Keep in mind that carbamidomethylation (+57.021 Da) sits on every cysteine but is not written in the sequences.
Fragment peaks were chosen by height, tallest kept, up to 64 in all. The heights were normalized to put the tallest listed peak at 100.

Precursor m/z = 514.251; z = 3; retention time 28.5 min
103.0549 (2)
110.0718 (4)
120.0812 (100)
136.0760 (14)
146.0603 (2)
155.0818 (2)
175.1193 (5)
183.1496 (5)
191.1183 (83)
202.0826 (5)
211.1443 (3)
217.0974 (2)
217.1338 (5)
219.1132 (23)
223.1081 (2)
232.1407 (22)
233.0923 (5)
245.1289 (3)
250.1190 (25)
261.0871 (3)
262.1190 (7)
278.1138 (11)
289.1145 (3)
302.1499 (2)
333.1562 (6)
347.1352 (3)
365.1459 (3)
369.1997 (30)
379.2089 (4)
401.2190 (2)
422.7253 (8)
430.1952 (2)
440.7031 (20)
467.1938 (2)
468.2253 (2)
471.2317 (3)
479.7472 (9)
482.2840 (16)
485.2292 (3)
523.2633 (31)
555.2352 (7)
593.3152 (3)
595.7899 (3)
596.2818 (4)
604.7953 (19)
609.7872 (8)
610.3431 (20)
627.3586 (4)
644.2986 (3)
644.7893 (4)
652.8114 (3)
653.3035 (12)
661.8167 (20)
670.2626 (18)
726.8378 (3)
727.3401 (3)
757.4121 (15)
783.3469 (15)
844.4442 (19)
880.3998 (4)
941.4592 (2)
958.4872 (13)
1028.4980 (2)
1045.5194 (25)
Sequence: AFNYSNSFQIHGR
Match confidence: 99%
Mods: none; Theoretical neutral mass: 1539.7219 Da; Share of listed intensity explained: 82%; Backbone bonds with an ion: 11 of 12; Precursor neutral mass: 1539.731 Da; Order not shown by the fragments: A1-F2
Peak identities:
- 175.1193: y1
- 232.1407: y2
- 369.1997: y3
- 482.2840: y4
- 610.3431: y5
- 757.4121: y6
- 379.2089: y6²⁺
- 844.4442: y7
- 422.7253: y7²⁺
- 958.4872: y8
- 479.7472: y8²⁺
- 1045.5194: y9
- 523.2633: y9²⁺
- 604.7953: y10²⁺
- 661.8167: y11²⁺
- 219.1132: b2
- 333.1562: b3
- 593.3152: y5-NH3
- 941.4592: y8-NH3
- 471.2317: y8-NH3²⁺
- 1028.4980: y9-NH3
- 595.7899: y10-H2O²⁺
- 596.2818: y10-NH3²⁺
- 652.8114: y11-H2O²⁺
- 653.3035: y11-NH3²⁺
- 726.8378: y12-NH3²⁺
- 191.1183: a2
- 202.0826: int. SN
- 250.1190: int. NY-CO
- 262.1190: int. FN
- 278.1138: int. NY
- 289.1145: int. SNS
- 347.1352: int. NYS-H2O
- 365.1459: int. NYS
- 110.0718: imm H
- 120.0812: imm F
- 136.0760: imm Y
- 727.3401: y12-NH3²⁺ 13C

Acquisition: This sample is of Homo sapiens origin. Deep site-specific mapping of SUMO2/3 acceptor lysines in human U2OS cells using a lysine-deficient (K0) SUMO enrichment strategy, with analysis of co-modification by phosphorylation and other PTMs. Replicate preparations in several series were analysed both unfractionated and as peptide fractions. Peptides were produced with trypsin as the protease. Fragmentation used: HCD.